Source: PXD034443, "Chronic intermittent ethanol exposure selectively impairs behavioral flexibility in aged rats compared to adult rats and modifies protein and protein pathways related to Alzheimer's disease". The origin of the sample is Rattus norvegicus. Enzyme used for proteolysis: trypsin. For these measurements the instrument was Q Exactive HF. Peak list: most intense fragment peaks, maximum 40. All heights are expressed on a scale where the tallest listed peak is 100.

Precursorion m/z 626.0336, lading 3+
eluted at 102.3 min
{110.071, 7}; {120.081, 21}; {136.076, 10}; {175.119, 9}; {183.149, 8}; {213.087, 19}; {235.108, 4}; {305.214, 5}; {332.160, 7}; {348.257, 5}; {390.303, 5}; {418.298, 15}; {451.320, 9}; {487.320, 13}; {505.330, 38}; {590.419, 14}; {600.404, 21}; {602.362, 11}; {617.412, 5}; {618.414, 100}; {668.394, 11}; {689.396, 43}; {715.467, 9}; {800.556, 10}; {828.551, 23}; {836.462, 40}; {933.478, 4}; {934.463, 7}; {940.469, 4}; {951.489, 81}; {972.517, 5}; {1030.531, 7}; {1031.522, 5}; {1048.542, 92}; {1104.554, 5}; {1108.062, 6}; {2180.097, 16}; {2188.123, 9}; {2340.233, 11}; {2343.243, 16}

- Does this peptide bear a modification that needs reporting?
  The answer is yes: a TMTpro tag on the N-terminus and deamidation on N7.

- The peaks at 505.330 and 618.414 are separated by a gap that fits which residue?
  Gap 113.084: leucine or isoleucine (L/I), residue mass 113.084.

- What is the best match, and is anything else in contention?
  [+304.2071]-ISLPLPN[+0.9840]FSSLNLR
How sure: 99%

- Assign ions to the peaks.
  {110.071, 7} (none); {120.081, 21} (immonium F); {136.076, 10} (none); {175.119, 9} (y1); {183.149, 8} (none); {213.087, 19} (internal-PN[+0.9840]); {235.108, 4} (internal-FS); {305.214, 5} (intact tag); {332.160, 7} (none); {348.257, 5} (none); {390.303, 5} (a1); {418.298, 15} (b1); {451.320, 9} (none); {487.320, 13} (b2-H2O); {505.330, 38} (b2); {590.419, 14} (a3); {600.404, 21} (b3-H2O); {602.362, 11} (y5); {617.412, 5} (none); {618.414, 100} (b3); {668.394, 11} (none); {689.396, 43} (y6); {715.467, 9} (b4); {800.556, 10} (a5); {828.551, 23} (b5); {836.462, 40} (y7); {933.478, 4} (y8-H2O); {934.463, 7} (y8-NH3); {940.469, 4} (none); {951.489, 81} (y8); {972.517, 5} (none); {1030.531, 7} (y9-H2O); {1031.522, 5} (y9-NH3); {1048.542, 92} (y9); {1104.554, 5} (none); {1108.062, 6} (none); {2180.097, 16} (none); {2188.123, 9} (none); {2340.233, 11} (none); {2343.243, 16} (none)

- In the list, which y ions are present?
  y1, y5, y6, y7, y8 and y9.

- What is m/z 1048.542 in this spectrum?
  m/z 1048.542 is due to y9, that is, the last 9 residues (PNFSSLNLR), charge 1+.

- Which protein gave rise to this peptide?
  Vimentin (Vim, P31000), residues 411 to 424.